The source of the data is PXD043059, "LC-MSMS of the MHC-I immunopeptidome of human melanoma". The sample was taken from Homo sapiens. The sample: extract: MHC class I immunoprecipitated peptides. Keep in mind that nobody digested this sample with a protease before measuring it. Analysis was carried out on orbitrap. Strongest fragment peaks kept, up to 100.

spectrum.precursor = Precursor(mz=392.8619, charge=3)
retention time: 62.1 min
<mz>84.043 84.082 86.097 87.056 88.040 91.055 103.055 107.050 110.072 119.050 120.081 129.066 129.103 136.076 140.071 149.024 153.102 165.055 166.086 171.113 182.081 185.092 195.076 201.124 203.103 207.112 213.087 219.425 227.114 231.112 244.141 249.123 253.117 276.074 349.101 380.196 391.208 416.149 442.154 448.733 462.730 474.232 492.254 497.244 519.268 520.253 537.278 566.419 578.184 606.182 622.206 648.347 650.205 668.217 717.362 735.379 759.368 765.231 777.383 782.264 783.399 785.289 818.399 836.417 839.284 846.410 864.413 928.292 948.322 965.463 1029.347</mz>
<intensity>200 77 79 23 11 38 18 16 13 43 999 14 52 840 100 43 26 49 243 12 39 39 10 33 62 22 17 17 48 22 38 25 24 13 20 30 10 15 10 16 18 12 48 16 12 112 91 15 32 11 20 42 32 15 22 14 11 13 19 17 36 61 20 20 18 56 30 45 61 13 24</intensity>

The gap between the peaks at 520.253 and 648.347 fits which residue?
For a gap of 128.094, the match is lysine (K), with residue mass 128.095.

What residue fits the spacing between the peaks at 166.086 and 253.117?
A gap of 87.031 fits serine (S), residue mass 87.032.

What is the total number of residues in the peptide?
Residue count: 9.

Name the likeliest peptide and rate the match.
SRFEKEFSF
Probability correct: 0.99
Next best: -

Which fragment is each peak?
- 166.086: y1
- 253.117: y2
- 244.141: b2
- 391.208: b3
- 520.253: b4
- 648.347: b5
- 777.383: b6
- 462.730: b7++
- 227.114: b2-NH3
- 759.368: b6-H2O
- 380.196: b6-H2O++
- 497.244: b8-H2O++
- 492.254: a4
- 84.043: immonium E-H2O
- 84.082: immonium K-NH3
- 120.081: immonium F

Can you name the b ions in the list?
b2, b3, b4, b5, b6 and b7.

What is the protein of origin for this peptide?
Pericentrin (PCNT, O95613), residues 1289 to 1297.

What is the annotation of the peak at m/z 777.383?
It is b6 at m/z 777.383: the first 6 residues (SRFEKE), charge 1+.

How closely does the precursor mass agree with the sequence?
With a calculated m/z of 392.8610, the error comes to +2.3 ppm.